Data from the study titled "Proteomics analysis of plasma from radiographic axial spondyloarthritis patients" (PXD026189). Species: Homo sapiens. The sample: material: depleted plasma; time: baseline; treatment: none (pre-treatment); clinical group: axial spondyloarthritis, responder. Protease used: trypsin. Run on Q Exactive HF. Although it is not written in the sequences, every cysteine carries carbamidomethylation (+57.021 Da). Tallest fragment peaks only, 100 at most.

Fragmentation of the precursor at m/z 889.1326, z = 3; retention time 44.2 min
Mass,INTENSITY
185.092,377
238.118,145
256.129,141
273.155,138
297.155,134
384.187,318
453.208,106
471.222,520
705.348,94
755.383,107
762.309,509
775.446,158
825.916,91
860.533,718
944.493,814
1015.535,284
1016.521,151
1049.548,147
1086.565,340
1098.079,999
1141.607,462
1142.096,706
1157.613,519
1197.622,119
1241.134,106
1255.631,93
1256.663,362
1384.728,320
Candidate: SPAQSPPASHAHLQVAAAPQSLCALR, probability 90%
Mods: only the fixed ones
Chemical formula: C114H185N37O35S
Calculated monoisotopic mass: 2664.3555 Da
Intensity explained: 70%
Bonds covered: 11 of 25
Species: Homo sapiens
Stretches of unproven order: S1-P2, P7-L13, P19-R26
Ions assigned: 944.493 (y8); 1015.535 (y9); 1086.565 (y10); 1157.613 (y11); 1256.663 (y12); 1384.728 (y13); 1049.548 (y20 2+); 1098.079 (y21 2+); 1141.607 (y22 2+); 1241.134 (y24 2+); 185.092 (b2); 256.129 (b3); 384.187 (b4); 471.222 (b5); 705.348 (b14 2+); 825.916 (b17 2+); 238.118 (b3-H2O); 453.208 (b5-H2O); 297.155 (PAQ internal)